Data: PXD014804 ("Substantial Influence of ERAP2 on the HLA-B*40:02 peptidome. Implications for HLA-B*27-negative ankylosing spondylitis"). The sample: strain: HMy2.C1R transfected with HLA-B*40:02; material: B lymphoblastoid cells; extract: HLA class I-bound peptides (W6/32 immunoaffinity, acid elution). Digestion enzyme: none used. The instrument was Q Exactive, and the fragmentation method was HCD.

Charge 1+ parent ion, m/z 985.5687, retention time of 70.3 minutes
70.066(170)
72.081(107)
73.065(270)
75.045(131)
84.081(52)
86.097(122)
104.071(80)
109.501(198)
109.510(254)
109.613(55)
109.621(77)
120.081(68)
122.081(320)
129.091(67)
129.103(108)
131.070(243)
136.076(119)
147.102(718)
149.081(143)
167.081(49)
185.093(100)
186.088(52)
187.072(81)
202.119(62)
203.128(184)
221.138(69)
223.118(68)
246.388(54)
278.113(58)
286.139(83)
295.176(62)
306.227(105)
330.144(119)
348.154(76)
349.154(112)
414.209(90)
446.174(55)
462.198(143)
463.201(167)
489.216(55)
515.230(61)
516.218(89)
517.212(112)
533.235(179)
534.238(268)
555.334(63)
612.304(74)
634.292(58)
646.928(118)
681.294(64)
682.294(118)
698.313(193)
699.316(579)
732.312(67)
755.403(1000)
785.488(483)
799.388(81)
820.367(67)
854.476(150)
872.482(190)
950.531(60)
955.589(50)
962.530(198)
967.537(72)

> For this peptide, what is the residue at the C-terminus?
L/I (leucine or isoleucine).

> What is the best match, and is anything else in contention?
AEGRIIDVI
Reliability: 98%

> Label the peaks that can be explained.
72.081  imm. V
86.097  imm. L/I
414.209  b4
755.403  b7
785.488  y7
854.476  b8

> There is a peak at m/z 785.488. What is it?
It is y7 at m/z 785.488: the last 7 residues (GRIIDVI), charge 1+.

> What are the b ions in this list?
b4, b7 and b8.